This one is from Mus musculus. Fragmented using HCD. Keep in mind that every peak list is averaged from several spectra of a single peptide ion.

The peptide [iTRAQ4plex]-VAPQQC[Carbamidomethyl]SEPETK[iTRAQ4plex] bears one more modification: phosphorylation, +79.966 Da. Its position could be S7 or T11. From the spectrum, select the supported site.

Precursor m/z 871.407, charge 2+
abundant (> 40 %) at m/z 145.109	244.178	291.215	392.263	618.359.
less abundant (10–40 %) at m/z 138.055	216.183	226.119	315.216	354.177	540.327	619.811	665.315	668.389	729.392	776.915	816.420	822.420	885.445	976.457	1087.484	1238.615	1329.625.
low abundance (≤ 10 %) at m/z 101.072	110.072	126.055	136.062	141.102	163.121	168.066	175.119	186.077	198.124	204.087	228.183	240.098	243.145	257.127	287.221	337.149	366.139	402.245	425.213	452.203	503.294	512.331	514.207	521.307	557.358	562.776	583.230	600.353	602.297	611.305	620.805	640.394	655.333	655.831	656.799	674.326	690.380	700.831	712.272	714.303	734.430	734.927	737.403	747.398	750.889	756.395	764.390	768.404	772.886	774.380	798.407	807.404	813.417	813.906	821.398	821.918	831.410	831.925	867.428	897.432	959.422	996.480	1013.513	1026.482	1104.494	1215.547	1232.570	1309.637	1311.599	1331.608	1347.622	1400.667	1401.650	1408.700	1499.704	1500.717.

There is a fit between y2 at 392.263, y4 at 618.359 and y5 at 747.398 and S7, and none between y2 at 392.263, y4 at 618.359 and y5 at 747.398 and T11. Site = S7; peptide = [iTRAQ4plex]-VAPQQC[Carbamidomethyl]S[Phospho]EPETK[iTRAQ4plex].

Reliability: confident, 99%
Peaks accounted for: y4 at 618.359 | cleaved tag at 145.109 | y2 at 392.263 | y1 at 291.215 | b1 at 244.178 | parent-H3PO4++ at 822.420 | b2 at 315.216 | y10-H3PO4 at 1329.625 | a1 at 216.183 | int. PQQ at 354.177 | int. PQ at 226.119 | y6-H3PO4 at 816.420 | b5 at 668.389 | b4 at 540.327 | y5-H2O at 729.392 | y7-H3PO4 at 976.457 | y10-H3PO4++ at 665.315 | y11-H3PO4 at 1400.667 | b8-H3PO4 at 1026.482 | y5 at 747.398 | y4-H2O at 600.353 | int. PQQC[Carbamidomethyl] at 514.207 | a2 at 287.221 | int. APQQ at 425.213 | immonium Q at 101.072 | b7-H3PO4 at 897.432 | y3 at 521.307 | y10++ at 714.303 | a5 at 640.394 | y11-H3PO4++ at 700.831 | int. PQ-CO at 198.124 | y11-H3PO4 isotope at 1401.650 | a4 at 512.331 | y3-H2O at 503.294 | y9-H3PO4 at 1232.570 | int. QQ at 257.127